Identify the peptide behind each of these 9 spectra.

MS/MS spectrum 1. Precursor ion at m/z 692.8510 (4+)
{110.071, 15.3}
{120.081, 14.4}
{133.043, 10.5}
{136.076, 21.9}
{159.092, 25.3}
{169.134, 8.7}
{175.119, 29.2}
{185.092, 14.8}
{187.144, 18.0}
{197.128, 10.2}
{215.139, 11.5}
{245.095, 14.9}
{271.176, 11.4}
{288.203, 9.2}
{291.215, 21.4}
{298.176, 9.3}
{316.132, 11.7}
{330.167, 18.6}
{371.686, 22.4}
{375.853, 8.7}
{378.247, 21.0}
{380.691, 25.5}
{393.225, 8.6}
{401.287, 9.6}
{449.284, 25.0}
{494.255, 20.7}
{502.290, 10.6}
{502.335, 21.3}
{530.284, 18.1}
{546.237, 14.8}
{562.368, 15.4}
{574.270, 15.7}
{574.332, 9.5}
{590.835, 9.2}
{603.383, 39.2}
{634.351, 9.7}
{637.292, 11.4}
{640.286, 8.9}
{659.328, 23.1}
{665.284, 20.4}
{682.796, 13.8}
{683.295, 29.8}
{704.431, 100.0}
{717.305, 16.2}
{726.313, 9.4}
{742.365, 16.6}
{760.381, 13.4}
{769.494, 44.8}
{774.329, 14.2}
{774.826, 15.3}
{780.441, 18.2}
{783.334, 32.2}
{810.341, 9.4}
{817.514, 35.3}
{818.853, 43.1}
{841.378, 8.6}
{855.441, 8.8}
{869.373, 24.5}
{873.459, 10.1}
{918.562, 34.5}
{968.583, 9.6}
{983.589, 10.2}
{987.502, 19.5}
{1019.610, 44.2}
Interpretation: [+144.1021]-TFHETLNC[+57.0215]C[+57.0215]GSNALTTLTTTILR
Assignment confidence: 99%
Alternative assignments: -
Elemental formula: C114[13C]3H194N33[15N]O39S2; Mass error: -0.2 ppm; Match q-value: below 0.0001; From protein: CD81 antigen (Cd81, P35762); Observed mass: 2767.375 Da; Order not shown by the fragments: T1-F2, C9-G10
Peak labels: y1 at 175.119, y2 at 288.203, y3 at 401.287, y4 at 502.335, y5 at 603.383, y6 at 704.431, y7 at 817.514, y8 at 918.562, y9 at 1019.610, b2 at 393.225, b3 at 530.284, b4 at 659.328, b4^2+ at 330.167, b5 at 760.381, b5^2+ at 380.691, b6 at 873.459, b7 at 987.502, b7^2+ at 494.255, b8^2+ at 574.270, b10^2+ at 682.796, b11^2+ at 726.313, b12^2+ at 783.334, b13^2+ at 818.853, y2-17 at 271.176, b5-18 at 742.365, b5-18^2+ at 371.686, b6-18 at 855.441, b11-18^2+ at 717.305, b12-18^2+ at 774.329, b12-17^2+ at 774.826, b13-17^2+ at 810.341, a3 at 502.290, int. TL-28 at 187.144, int. TL-18 at 197.128, int. TL at 215.139, immonium H at 110.071, immonium F at 120.081, immonium C(cam) at 133.043

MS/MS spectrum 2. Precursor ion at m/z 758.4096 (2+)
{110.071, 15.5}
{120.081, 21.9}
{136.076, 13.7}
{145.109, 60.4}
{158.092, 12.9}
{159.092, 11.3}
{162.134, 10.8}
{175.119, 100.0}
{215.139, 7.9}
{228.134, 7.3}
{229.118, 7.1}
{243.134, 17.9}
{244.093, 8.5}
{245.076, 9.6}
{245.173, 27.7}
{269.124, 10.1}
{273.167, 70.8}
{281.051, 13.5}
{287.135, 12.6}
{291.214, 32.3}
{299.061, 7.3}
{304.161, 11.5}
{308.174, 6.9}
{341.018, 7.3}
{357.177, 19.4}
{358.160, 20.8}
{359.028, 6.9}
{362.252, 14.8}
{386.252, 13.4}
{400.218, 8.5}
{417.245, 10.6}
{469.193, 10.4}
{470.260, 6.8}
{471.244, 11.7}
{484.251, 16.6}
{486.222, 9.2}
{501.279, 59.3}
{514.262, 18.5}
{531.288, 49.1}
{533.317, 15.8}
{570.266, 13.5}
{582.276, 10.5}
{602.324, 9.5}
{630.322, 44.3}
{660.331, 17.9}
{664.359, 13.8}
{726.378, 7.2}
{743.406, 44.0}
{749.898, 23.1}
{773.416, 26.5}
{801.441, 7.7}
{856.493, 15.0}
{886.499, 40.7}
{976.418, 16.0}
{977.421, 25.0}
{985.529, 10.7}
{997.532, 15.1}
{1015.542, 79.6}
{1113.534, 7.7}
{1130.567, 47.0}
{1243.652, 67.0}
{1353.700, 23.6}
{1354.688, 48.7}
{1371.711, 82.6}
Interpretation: [+144.1021]-QLDELLENLER
Assignment confidence: 99%
Alternative assignments: -
Elemental formula: C62[13C]3H110N17[15N]O23; Mass error: -1.0 ppm; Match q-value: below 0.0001; From protein: Cilia- and flagella-associated protein 100 (Cfap100, Q80VN0); Observed mass: 1514.805 Da; Order not shown by the fragments: none
Peak labels: y1 at 175.119, y2 at 304.161, y3 at 417.245, y4 at 531.288, y5 at 660.331, y6 at 773.416, y7 at 886.499, y8 at 1015.542, y9 at 1130.567, y10 at 1243.652, b1 at 273.167, b2 at 386.252, b3 at 501.279, b4 at 630.322, b5 at 743.406, b6 at 856.493, b7 at 985.529, y1-17 at 158.092, y2-17 at 287.135, y3-17 at 400.218, y4-17 at 514.262, y8-18 at 997.532, y9-17 at 1113.534, b3-17 at 484.251, b5-17 at 726.378, a1 at 245.173, a4 at 602.324, prec-17^2+ at 749.898, int. EL-28 at 215.139, int. NL at 228.134, int. LD at 229.118, int. EL at 243.134, int. EN at 244.093, int. DE at 245.076, int. LEN at 357.177, int. LDE at 358.160, int. LLEN at 470.260, int. LDEL at 471.244, int. ENLE at 486.222, tag ion at 145.109

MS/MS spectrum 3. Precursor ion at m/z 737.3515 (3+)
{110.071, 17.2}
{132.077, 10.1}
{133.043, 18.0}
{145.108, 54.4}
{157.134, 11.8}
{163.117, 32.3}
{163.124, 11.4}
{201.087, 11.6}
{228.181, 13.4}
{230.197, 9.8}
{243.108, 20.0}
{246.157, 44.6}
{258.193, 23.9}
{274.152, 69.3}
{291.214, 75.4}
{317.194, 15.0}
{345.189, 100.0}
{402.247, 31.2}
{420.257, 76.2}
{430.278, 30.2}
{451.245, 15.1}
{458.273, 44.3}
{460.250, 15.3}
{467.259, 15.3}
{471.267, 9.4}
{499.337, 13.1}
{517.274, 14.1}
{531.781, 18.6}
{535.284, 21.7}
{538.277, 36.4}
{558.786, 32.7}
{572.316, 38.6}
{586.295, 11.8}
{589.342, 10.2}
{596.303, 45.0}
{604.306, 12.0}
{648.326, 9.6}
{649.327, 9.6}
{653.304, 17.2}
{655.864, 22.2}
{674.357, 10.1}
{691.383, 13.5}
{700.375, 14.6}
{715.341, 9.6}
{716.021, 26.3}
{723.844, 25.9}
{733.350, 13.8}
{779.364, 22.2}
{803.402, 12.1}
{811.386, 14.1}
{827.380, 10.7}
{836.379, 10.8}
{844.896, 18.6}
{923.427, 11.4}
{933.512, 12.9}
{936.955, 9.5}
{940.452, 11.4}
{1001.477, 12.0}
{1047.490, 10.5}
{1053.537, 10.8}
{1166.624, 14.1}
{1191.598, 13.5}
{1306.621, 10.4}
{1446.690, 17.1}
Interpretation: [+144.1021]-EAINQGM[+15.9949]DEELERDEK[+144.1021]
Assignment confidence: 99%
Alternative assignments: -
Elemental formula: C84[13C]6H148N24[15N]2O36S; Mass error: -3.9 ppm; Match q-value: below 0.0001; From protein: Pyruvate dehydrogenase E1 component subunit beta, mitochondrial (Pdhb, Q9D051); Observed mass: 2209.033 Da; Order not shown by the fragments: G6-M7, L11-E12
Peak labels: y1 at 291.214, y2 at 420.257, y3 at 535.284, y4 at 691.383, y6 at 933.512, y6^2+ at 467.259, y7^2+ at 531.781, y8 at 1191.598, y8^2+ at 596.303, y9 at 1306.621, b1 at 274.152, b2 at 345.189, b3 at 458.273, b4 at 572.316, b5 at 700.375, y2-18 at 402.247, y3-18 at 517.274, y4-17 at 674.357, y5-17 at 803.402, y11-64 at 1446.690, a1 at 246.157, a2 at 317.194, a3 at 430.278, prec-64^3+ at 716.021, int. NQ at 243.108, tag ion at 145.108

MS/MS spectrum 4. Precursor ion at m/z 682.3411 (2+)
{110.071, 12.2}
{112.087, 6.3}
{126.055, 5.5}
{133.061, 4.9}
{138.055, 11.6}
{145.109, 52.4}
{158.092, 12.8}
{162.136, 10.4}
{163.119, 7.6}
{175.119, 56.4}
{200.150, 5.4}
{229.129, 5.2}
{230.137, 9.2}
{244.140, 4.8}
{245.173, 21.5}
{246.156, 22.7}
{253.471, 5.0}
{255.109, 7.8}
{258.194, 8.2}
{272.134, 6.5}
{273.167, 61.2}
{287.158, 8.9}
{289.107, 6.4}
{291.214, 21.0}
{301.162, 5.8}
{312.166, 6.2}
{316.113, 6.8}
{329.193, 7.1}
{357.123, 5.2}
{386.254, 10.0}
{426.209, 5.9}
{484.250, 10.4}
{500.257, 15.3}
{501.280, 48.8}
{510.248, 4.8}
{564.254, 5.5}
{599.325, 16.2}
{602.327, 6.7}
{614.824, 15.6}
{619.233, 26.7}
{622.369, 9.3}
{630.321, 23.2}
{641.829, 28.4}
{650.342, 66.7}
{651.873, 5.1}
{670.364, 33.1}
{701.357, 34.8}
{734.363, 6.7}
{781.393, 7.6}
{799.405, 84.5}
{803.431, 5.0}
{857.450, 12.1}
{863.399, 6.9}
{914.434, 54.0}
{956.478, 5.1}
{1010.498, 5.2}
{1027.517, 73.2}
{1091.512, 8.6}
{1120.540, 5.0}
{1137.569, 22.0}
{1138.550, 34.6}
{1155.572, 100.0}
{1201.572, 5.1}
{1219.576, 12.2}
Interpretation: [+144.1021]-QLDEAVGNM[+15.9949]AR
Assignment confidence: 99%
Alternative assignments: -
Elemental formula: C52[13C]3H94N17[15N]O20S; Mass error: -0.5 ppm; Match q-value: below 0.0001; Observed mass: 1362.668 Da; Order not shown by the fragments: N8-M9
Peak labels: y1 at 175.119, y2 at 246.156, y5 at 564.254, y7 at 734.363, y8 at 863.399, y10 at 1091.512, b1 at 273.167, b2 at 386.254, b3 at 501.280, b4 at 630.321, b5 at 701.357, b7 at 857.450, y1-17 at 158.092, y2-17 at 229.129, y3-64 at 329.193, y5-64 at 500.257, y6-64 at 599.325, y7-64 at 670.364, y8-64 at 799.405, y9-64 at 914.434, y10-64 at 1027.517, b3-17 at 484.250, a1 at 245.173, a4 at 602.327, prec-64^2+ at 650.342, int. DEA at 316.113, immonium R-17 at 112.087, tag ion at 145.109

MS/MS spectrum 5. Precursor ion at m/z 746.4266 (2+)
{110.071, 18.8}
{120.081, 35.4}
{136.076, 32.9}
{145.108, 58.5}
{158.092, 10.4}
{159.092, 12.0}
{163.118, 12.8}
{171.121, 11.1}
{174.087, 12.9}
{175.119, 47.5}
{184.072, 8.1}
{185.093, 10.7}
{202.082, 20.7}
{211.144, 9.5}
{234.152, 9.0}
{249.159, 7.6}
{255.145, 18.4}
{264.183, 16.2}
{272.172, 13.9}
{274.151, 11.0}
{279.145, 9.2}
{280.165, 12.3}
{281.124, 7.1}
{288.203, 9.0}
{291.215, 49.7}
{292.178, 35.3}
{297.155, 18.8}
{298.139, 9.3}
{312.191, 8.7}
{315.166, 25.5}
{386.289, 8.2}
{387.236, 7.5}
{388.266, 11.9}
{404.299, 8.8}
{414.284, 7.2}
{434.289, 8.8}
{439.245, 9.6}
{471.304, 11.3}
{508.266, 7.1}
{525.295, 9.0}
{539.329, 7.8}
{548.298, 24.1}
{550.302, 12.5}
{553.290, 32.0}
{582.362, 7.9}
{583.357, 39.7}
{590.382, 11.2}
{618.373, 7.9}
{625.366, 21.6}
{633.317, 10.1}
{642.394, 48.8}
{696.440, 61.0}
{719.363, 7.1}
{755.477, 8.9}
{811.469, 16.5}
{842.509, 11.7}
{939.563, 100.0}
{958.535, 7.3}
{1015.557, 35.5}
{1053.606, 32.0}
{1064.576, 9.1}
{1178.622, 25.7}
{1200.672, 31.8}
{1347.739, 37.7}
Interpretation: [+144.1021]-FFNPSIPSLGLR
Assignment confidence: 99%
Alternative assignments: -
Elemental formula: C68[13C]3H110N17[15N]O17; Mass error: +1.3 ppm; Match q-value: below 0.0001; From protein: Glycerol-3-phosphate acyltransferase 1, mitochondrial (Gpam, Q61586); Observed mass: 1490.839 Da; Order not shown by the fragments: P7-G10
Peak labels: y1 at 175.119, y2 at 288.203, y6 at 642.394, y7 at 755.477, y8 at 842.509, y9 at 939.563, y10 at 1053.606, y11 at 1200.672, b1 at 292.178, b2 at 439.245, b3 at 553.290, y1-17 at 158.092, y6-17 at 625.366, b4-17 at 633.317, b5-18 at 719.363, a1 at 264.183, a3 at 525.295, immonium F at 120.081, tag ion at 145.108

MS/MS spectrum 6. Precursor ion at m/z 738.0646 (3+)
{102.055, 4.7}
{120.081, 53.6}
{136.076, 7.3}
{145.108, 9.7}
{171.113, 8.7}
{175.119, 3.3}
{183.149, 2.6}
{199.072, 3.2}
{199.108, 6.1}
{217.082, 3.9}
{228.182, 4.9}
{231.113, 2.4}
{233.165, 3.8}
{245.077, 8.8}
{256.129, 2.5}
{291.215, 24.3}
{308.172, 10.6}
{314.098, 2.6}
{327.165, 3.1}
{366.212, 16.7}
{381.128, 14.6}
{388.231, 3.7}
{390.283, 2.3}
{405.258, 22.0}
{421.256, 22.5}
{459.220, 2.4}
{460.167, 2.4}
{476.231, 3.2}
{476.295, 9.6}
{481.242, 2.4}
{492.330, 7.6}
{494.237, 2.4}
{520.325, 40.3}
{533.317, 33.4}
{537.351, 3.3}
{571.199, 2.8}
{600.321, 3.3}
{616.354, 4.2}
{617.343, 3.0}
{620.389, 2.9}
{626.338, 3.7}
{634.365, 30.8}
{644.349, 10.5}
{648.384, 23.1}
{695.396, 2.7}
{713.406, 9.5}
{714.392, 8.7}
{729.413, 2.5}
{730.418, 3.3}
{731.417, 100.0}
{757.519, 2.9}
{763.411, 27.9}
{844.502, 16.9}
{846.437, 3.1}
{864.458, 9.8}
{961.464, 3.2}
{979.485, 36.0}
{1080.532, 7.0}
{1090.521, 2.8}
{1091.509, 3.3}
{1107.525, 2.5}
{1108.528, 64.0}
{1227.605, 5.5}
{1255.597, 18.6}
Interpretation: [+144.1021]-YLVQDTDEFILPTGANK[+144.1021]
Assignment confidence: 99%
Alternative assignments: -
Elemental formula: C95[13C]6H158N22[15N]2O31; Mass error: +2.4 ppm; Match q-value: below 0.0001; From protein: Mitochondrial import inner membrane translocase subunit Tim23 (Timm23, Q9WTQ8); Observed mass: 2211.172 Da; Order not shown by the fragments: none
Peak labels: y1 at 291.215, y2 at 405.258, y3 at 476.295, y4 at 533.317, y5 at 634.365, y6 at 731.417, y6^2+ at 366.212, y7 at 844.502, b1 at 308.172, b2 at 421.256, b3 at 520.325, b4 at 648.384, b5 at 763.411, b6 at 864.458, b7 at 979.485, b8 at 1108.528, b9 at 1255.597, y2-17 at 388.231, y5-18 at 616.354, y6-18 at 713.406, y6-17 at 714.392, b8-18 at 1090.521, b8-17 at 1091.509, a3 at 492.330, a4 at 620.389, a8 at 1080.532, a9 at 1227.605, int. PT-28 at 171.113, int. DT-18 at 199.072, int. PT at 199.108, int. DT at 217.082, int. DE at 245.077, int. PTG at 256.129, int. PTGA at 327.165, int. QDTD at 460.167, immonium E at 102.055, immonium F at 120.081, immonium Y at 136.076, tag ion at 145.108

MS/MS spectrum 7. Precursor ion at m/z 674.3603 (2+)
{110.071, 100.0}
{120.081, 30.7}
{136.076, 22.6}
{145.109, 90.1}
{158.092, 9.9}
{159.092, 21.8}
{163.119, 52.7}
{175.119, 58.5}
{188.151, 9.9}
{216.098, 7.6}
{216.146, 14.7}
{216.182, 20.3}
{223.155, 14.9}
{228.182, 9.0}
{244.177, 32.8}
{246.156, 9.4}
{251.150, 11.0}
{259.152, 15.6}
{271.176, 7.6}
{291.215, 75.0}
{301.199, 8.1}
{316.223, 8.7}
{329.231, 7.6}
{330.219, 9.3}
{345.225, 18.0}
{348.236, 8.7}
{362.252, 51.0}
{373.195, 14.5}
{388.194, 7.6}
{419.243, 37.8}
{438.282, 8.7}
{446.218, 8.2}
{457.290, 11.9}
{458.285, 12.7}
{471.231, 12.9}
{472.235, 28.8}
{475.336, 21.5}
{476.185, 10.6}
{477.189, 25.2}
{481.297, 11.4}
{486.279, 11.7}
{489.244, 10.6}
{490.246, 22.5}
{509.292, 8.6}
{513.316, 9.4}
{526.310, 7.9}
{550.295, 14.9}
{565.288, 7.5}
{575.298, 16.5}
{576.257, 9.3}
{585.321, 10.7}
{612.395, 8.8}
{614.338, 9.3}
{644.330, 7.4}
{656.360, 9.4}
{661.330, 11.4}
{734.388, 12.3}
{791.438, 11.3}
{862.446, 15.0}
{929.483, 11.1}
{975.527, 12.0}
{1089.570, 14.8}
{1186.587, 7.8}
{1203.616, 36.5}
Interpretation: [+144.1021]-NNLQSLDMIR
Assignment confidence: 99%
Alternative assignments: -
Elemental formula: C53[13C]3H98N17[15N]O18S; Mass error: -2.8 ppm; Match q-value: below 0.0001; From protein: Tetratricopeptide repeat protein 29 (Ttc29, Q80VM3); Observed mass: 1346.706 Da; Order not shown by the fragments: S5-D7, M8-I9
Peak labels: y1 at 175.119, y3 at 419.243, y6 at 734.388, y7 at 862.446, y8 at 975.527, y9 at 1089.570, b1 at 259.152, b2 at 373.195, b3 at 486.279, b4 at 614.338, b7 at 929.483, y1-17 at 158.092, y2-17 at 271.176, a3 at 458.285, tag ion at 145.109

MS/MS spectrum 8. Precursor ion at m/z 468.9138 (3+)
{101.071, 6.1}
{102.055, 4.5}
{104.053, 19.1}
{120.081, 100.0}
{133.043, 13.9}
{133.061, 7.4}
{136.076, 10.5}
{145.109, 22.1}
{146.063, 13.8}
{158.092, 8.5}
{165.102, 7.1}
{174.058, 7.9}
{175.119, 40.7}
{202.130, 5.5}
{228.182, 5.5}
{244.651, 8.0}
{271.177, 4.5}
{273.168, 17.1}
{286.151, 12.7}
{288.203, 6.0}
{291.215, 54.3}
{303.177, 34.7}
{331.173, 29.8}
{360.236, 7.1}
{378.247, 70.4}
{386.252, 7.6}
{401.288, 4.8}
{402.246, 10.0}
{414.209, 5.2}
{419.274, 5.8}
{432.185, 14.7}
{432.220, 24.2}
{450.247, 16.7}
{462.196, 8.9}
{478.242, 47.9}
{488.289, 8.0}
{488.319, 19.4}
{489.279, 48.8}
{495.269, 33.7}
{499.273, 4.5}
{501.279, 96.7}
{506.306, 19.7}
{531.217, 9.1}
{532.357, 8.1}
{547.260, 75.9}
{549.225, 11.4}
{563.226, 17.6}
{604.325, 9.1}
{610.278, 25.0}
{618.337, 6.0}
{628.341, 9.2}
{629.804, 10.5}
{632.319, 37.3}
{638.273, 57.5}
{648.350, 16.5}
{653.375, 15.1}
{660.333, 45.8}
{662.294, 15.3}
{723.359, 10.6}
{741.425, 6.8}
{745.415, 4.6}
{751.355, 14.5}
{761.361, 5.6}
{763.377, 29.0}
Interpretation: [+144.1021]-QLDMILDEQR
Assignment confidence: 99%
Alternative assignments: -
Elemental formula: C56[13C]3H101N16[15N]O20S; Mass error: -0.3 ppm; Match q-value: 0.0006; From protein: Protein ERGIC-53 (Lman1, Q9D0F3); Observed mass: 1403.720 Da; Order not shown by the fragments: L6-D7
Peak labels: y1 at 175.119, y2 at 303.177, y3 at 432.220, y5 at 660.333, b1 at 273.168, b2 at 386.252, b3 at 501.279, b4 at 632.319, y1-17 at 158.092, y2-17 at 286.151, y3-18 at 414.209, a4 at 604.325, immonium Q at 101.071, immonium E at 102.055, immonium M at 104.053, tag ion at 145.109

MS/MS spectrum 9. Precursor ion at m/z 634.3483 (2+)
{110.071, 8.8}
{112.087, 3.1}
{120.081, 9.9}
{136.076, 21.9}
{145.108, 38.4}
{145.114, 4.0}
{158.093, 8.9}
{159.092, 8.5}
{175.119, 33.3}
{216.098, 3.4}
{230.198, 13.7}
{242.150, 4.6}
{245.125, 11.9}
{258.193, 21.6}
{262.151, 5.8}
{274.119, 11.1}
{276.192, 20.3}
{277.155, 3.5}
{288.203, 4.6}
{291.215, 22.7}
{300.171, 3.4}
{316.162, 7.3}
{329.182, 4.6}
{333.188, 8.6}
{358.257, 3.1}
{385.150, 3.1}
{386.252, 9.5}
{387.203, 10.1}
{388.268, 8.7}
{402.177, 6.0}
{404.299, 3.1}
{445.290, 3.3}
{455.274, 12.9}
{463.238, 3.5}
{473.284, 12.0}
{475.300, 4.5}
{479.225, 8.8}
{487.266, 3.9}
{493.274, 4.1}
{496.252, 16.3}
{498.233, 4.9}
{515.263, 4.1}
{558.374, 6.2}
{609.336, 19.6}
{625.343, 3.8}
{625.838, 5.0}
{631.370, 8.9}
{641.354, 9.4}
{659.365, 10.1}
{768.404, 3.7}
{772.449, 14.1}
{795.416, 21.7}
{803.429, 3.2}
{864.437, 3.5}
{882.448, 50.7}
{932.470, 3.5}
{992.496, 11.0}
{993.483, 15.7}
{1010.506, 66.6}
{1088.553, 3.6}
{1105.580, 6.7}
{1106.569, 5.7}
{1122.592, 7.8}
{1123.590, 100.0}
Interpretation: [+144.1021]-LQSWLYASR
Assignment confidence: 99%
Alternative assignments: -
Elemental formula: C56[13C]3H90N15[15N]O15; Mass error: -1.7 ppm; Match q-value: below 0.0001; From protein: NADH dehydrogenase [ubiquinone] 1 alpha subcomplex subunit 10, mitochondrial (Ndufa10, Q99LC3); Observed mass: 1266.682 Da; Order not shown by the fragments: none
Peak labels: y1 at 175.119, y2 at 262.151, y3 at 333.188, y4 at 496.252, y5 at 609.336, y6 at 795.416, y7 at 882.448, y8 at 1010.506, b1 at 258.193, b2 at 386.252, b3 at 473.284, b4 at 659.365, b5 at 772.449, y1-17 at 158.093, y2-17 at 245.125, y3-17 at 316.162, y4-17 at 479.225, y7-18 at 864.437, y8-18 at 992.496, y8-17 at 993.483, b3-18 at 455.274, b4-18 at 641.354, a1 at 230.198, a2 at 358.257, a3 at 445.290, a4 at 631.370, prec-18^2+ at 625.343, prec-17^2+ at 625.838, int. QS at 216.098, int. SW at 274.119, int. LY at 277.155, int. WL at 300.171, int. SWL at 387.203, int. QSW at 402.177, int. WLY at 463.238, int. QSWL at 515.263, immonium R-17 at 112.087, immonium Y at 136.076, immonium W at 159.092, tag ion at 145.108

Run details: The sample analysed here came from Mus musculus. Recorded for this sample: material: sperm; itraq mix: Cmtm4 knockout and wild type. The digesting enzyme was trypsin. Instrument: Q Exactive.